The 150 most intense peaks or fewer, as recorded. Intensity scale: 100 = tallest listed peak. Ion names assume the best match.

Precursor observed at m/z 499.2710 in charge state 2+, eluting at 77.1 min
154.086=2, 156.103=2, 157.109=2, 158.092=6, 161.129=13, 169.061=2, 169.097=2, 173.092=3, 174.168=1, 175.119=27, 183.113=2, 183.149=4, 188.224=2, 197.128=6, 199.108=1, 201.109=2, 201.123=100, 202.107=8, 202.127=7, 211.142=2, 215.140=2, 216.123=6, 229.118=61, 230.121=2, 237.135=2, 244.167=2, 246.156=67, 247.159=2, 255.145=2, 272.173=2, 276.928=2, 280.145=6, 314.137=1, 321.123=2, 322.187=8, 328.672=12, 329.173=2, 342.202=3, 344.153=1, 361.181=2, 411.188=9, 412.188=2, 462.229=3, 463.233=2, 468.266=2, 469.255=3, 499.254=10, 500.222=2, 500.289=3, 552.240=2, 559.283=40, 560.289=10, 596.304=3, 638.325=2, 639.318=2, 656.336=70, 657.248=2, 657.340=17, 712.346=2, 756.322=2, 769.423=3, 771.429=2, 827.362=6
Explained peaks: y1+ +R = 175.12; y2+ +A = 246.16; y3+ +D = 361.18; y4+ +T = 462.23; y5+ +P = 559.28; y5++ = 280.15; y6+ +P = 656.34; y6++ = 328.67; y7+ +L = 769.42; b2+ +DL = 229.12; b3+ +L = 342.20; y1-H2O+ = 157.11; y1-NH3+ = 158.09; y3-NH3+ = 344.15; y6-H2O+ = 638.33; a2+ = 201.12; internal LP-CO = 183.15; internal PT = 199.11; internal LP = 211.14; internal PTD = 314.14; internal PPTD = 411.19; a2+ isotope = 202.13; b2+ isotope = 230.12; y2+ isotope = 247.16; y6++ isotope = 329.17; internal PPTD isotope = 412.19; y4+ isotope = 463.23; y5+ isotope = 560.29; y6+ isotope = 657.34
Proposed peptide: DLLPPTDAR
Assignment confidence: 99%
Mods: none
Calculated monoisotopic mass: 996.5240 Da
Mass error: +3.4 ppm
Matched intensity: 81%
Bond coverage: 7 of 8
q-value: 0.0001
From protein: Oxysterol-binding protein-related protein 6 (Osbpl6, Q8BXR9)
Organism: Mus musculus
Neutral mass: 996.527 Da
Stretches of unproven order: D1-L2

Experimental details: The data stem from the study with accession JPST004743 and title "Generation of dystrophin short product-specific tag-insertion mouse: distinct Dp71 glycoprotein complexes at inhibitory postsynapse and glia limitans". The sample analysed here came from Mus musculus. Cleaved with trypsin. Note that the data were acquired on Q Exactive with HCD fragmentation.